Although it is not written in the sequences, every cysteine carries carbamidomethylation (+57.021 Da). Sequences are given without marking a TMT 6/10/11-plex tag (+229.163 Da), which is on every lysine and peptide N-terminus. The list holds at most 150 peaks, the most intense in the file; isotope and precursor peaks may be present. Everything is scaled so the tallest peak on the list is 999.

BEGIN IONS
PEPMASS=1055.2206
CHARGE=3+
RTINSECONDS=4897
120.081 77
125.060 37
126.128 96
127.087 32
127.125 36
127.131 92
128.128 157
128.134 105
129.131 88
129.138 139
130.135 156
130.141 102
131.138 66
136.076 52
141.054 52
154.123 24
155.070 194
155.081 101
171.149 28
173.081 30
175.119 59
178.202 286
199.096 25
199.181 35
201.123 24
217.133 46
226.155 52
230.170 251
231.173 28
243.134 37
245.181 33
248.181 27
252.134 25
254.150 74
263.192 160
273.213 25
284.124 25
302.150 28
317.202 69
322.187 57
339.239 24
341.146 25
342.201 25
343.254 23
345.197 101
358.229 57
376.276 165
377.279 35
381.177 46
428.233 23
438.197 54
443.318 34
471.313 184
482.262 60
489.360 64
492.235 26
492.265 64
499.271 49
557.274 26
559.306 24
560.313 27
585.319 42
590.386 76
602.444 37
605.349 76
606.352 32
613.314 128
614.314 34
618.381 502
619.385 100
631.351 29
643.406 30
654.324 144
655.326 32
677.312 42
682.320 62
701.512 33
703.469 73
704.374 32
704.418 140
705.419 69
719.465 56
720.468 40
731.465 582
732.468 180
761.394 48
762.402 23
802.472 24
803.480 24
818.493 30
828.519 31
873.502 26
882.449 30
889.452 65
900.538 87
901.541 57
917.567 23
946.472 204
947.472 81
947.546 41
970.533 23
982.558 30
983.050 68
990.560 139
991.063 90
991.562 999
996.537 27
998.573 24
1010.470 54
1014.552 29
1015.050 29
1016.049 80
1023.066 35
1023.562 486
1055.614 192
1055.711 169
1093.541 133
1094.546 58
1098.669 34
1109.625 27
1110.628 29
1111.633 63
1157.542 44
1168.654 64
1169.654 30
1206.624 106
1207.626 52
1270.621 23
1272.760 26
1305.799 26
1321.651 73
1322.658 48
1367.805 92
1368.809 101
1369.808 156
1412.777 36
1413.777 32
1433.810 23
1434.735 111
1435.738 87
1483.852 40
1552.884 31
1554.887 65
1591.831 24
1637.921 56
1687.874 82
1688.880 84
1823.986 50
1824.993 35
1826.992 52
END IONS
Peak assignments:
175.119  y1
322.187  y2
1010.470  y10
1157.542  y11
1270.621  y12
358.229  b2
471.313  b3
618.381  b4
731.465  b5
828.519  b6
1111.633  b9
1168.654  b10
1412.777  b12
704.374  y6-CH4SO
761.394  y7-CH4SO
889.452  y9-CH4SO
946.472  y10-CH4SO
1093.541  y11-CH4SO
1206.624  y12-CH4SO
1321.651  y13-CH4SO
1434.735  y14-CH4SO
1687.874  y17-CH4SO
443.318  a3
590.386  a4
703.469  a5
252.134  int. PPG
254.150  int. PGV
284.124  int. PGE
302.150  int. GPF
341.146  int. PGEG
342.201  int. IDL
381.177  int. PPGE
438.197  int. PPGEG
482.262  int. PGVID
120.081  imm. F
230.170  intact tag
126.128  reporter ion
127.125  reporter ion
127.131  reporter ion
128.128  reporter ion
128.134  reporter ion
129.131  reporter ion
129.138  reporter ion
130.135  reporter ion
130.141  reporter ion
131.138  reporter ion
231.173  intact tag+i
619.385  b4+i
732.468  b5+i
762.402  y7-CH4SO+i
947.472  y10-CH4SO+i
1094.546  y11-CH4SO+i
1169.654  b10+i
1207.626  y12-CH4SO+i
1322.658  y13-CH4SO+i
1413.777  b12+i
1435.738  y14-CH4SO+i
1688.880  y17-CH4SO+i
What it could be: {"GALFLPPGEGPFPGVIDLFGGAGGLM(ox)EFR": 0.90}
Modified residues: oxidation on M26 | Formula: C146[13C]4H224N33[15N]O39S | Intensity explained: 44% | Backbone bonds with an ion: 13 of 28 | Organism: Mus musculus | Measured neutral mass: 3162.640 Da | Residues the ladder does not order: G1-A2, P7-E9, P11-F12, P13-D17, G20-E27

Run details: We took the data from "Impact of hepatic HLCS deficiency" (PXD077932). Taxonomy: Mus musculus. The sample: run type: fraction series; material: liver; genotype: Hlcs floxed; time: 24 h fasted; tmt mix: eGFP-injected control and iCre-injected Hlcs liver knockout; fraction: 24. Peptides were generated by digestion with trypsin. Mass spectrometer: Orbitrap Fusion Lumos. Fragmentation method: HCD.